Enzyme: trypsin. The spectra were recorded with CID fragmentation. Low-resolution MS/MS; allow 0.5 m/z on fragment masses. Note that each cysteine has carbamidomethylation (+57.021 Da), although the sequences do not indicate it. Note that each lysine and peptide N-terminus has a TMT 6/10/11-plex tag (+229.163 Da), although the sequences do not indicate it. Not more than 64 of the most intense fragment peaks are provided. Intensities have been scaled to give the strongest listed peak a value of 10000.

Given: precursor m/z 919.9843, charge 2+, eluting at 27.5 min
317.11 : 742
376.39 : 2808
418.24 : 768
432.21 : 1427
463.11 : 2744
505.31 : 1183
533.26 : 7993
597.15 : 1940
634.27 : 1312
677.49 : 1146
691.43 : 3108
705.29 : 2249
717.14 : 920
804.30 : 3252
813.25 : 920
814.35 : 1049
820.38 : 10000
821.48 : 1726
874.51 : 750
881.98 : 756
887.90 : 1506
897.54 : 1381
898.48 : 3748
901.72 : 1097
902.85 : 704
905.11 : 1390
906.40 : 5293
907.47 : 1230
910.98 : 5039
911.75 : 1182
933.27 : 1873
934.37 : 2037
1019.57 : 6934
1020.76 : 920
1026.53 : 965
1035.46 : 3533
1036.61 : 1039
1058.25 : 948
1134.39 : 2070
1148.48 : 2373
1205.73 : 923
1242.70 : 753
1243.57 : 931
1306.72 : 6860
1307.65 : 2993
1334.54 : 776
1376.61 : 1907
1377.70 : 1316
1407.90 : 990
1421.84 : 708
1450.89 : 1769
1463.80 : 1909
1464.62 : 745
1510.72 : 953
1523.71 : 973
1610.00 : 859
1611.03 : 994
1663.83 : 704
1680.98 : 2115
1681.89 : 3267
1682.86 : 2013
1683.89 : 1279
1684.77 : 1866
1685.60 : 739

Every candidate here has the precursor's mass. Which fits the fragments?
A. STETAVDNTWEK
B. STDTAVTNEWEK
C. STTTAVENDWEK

Chosen: B (STDTAVTNEWEK).

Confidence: 0.99
Ion assignments: y1 = 376.39, y3 = 691.43, y4 = 820.38, y5 = 934.37, y6 = 1035.46, y7 = 1134.39, y8 = 1205.73, y9 = 1306.72, y10 = 1421.84, b1 = 317.11, b2 = 418.24, b3 = 533.26, b4 = 634.27, b5 = 705.29, b6 = 804.30, b8 = 1019.57, b9 = 1148.48, b10 = 1334.54, b11 = 1463.80, y2 or a3 = 505.31, p-H2O²⁺ = 910.98, y4 iso1 = 821.48, b8 iso1 = 1020.76, y6 iso1 = 1036.61, y9 iso1 = 1307.65, b11 iso1 = 1464.62